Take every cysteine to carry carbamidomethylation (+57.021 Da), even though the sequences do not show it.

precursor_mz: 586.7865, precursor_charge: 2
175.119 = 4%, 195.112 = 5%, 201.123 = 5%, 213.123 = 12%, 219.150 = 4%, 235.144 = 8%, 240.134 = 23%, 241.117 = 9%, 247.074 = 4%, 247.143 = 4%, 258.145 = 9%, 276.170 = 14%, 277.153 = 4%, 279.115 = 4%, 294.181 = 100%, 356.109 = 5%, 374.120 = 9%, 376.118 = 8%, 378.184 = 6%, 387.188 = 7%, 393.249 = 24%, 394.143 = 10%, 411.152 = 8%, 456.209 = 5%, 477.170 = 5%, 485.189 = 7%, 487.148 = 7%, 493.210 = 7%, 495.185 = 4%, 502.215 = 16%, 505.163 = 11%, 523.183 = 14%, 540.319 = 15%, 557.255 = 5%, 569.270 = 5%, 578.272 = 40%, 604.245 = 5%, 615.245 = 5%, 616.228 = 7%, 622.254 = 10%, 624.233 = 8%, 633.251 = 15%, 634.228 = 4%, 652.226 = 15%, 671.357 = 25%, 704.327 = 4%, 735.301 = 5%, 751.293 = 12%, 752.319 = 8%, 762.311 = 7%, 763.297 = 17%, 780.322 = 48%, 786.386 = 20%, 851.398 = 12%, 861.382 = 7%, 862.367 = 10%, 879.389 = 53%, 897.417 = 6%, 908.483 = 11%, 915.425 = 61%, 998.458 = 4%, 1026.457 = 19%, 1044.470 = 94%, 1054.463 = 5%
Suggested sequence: KEEDMFVFK [very strong, 99%]
Modified residues: none | Calculated mass: 1171.5583 Da | Error: +0.1 ppm | Share of listed intensity explained: 83% | Bond coverage: 8 of 8 | Source protein: Cytochrome c peroxidase (cpx, O66533) | Protein's organism: Aquifex aeolicus | Neutral mass: 1171.558 Da | Stretches of unproven order: none
Peak assignments: 219.150 = int. FV-CO | 240.134 = b2-H2O | 241.117 = b2-NH3 | 247.074 = int. DM | 247.143 = int. FV | 258.145 = b2 | 276.170 = y2-H2O | 277.153 = y2-NH3 | 279.115 = int. MF | 294.181 = y2 | 356.109 = int. EED-H2O | 374.120 = int. EED | 376.118 = int. EDM | 378.184 = int. MFV | 387.188 = b3 | 393.249 = y3 | 394.143 = int. DMF | 485.189 = b4-NH3 | 493.210 = int. DMFV | 502.215 = b4 | 505.163 = int. EEDM | 523.183 = int. EDMF | 540.319 = y4 | 578.272 = prec-NH3++ | 615.245 = b5-H2O | 616.228 = b5-NH3 | 633.251 = b5 | 671.357 = y5 | 762.311 = b6-H2O | 763.297 = b6-NH3 | 780.322 = b6 | 786.386 = y6 | 851.398 = a7 | 861.382 = b7-H2O | 862.367 = b7-NH3 | 879.389 = b7 | 897.417 = y7-H2O | 915.425 = y7 | 998.458 = a8 | 1026.457 = b8 | 1044.470 = y8

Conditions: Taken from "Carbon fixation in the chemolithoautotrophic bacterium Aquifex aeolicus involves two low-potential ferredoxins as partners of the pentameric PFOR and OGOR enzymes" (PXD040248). The sample analysed here came from Aquifex aeolicus. Conditions of this sample: strain: VF5; material: cells; medium: SME mineral medium with thiosulfate under H2/CO2; time: late exponential phase; extract: total protein extract (5% SDS), S-Trap digestion. Protease used: trypsin. Run on Q Exactive, fragmented with HCD.